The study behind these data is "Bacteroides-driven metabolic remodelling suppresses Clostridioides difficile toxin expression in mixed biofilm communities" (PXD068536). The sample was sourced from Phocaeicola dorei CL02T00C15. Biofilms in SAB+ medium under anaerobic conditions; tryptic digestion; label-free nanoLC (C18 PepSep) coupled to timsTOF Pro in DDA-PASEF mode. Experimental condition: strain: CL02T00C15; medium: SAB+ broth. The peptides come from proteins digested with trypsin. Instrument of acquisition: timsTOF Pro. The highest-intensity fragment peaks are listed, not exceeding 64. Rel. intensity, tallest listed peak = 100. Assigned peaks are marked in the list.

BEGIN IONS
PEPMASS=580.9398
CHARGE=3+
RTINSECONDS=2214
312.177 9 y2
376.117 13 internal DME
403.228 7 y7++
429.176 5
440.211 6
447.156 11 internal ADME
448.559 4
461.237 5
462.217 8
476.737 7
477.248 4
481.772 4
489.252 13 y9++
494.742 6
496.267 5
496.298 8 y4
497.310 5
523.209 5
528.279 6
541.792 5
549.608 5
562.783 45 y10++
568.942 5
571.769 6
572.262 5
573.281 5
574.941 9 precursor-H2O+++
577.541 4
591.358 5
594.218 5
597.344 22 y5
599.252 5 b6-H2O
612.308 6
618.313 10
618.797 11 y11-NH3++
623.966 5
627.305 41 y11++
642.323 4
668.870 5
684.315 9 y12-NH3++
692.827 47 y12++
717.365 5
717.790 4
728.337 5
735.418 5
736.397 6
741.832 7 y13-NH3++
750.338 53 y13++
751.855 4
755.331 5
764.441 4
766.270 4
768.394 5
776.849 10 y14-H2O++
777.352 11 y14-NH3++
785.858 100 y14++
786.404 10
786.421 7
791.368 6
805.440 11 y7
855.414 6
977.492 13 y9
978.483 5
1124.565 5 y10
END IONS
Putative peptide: GIADMEFGDAHTLAHR
Confidence: 99%
Formula: C74H113N23O24S
Monoisotopic mass: 1739.8050 Da
Precursor error: -4.2 ppm
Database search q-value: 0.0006
Residues whose order the peaks leave open: G1-I2, G8-D9, A10-H11, L13-A14, H15-R16